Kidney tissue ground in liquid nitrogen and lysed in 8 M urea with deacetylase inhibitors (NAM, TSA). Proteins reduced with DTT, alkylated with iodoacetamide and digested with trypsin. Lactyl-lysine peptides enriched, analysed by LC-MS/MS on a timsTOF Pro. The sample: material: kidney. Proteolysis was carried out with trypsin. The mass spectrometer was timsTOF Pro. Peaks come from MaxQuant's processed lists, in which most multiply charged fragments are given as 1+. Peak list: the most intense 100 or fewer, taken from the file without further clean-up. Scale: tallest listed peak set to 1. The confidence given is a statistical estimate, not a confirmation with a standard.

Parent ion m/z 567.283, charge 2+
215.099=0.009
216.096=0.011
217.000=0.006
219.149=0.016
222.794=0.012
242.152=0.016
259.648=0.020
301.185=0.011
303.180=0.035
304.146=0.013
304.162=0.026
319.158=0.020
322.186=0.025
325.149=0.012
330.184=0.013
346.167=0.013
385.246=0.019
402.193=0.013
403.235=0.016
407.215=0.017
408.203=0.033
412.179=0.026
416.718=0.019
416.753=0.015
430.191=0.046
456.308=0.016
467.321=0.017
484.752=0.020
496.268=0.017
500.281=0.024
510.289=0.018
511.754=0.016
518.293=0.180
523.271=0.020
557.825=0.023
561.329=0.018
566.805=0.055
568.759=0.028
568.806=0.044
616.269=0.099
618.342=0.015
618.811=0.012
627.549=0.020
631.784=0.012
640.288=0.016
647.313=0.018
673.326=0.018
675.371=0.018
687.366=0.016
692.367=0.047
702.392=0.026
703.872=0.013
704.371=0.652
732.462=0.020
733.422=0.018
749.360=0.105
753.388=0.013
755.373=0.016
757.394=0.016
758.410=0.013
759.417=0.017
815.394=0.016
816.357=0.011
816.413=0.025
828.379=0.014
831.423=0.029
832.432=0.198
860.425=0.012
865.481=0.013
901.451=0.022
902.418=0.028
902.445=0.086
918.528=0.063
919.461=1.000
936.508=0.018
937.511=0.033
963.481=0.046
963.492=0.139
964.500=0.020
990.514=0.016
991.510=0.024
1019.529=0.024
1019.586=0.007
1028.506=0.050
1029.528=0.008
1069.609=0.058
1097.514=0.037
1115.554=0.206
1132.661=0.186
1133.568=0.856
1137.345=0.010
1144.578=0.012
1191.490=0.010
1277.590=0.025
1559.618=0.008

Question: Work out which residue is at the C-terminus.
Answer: It is arginine (R).

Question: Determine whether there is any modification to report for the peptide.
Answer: Yes, as follows: hydroxyisobutyrylation on K6.

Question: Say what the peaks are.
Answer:
304.162  y2 +ER
518.293  y3 +K[hydroxyisobutyryl]
704.371  y4 +W
832.432  y5 +Q
416.718  y5++
919.461  y6 +S
215.099  b2 +DV
430.191  b4 +SQ
616.269  b5 +W
500.281  y3-H2O
815.394  y5-NH3
408.203  y5-NH3++
901.451  y6-H2O
412.179  b4-H2O
216.096  int(SQ)

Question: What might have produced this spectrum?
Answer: DVSQWK[hydroxyisobutyryl]ER
Reliability: strong

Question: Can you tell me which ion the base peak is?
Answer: At m/z 919.461: y6, corresponding to the last 6 residues (SQWKER), charge 1+.

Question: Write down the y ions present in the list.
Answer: y2, y3, y4, y5 and y6.

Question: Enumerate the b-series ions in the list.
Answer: b2, b4 and b5.

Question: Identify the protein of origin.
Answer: E3 SUMO-protein ligase RanBP2 (Ranbp2, Q9ERU9), residues 2775 to 2782.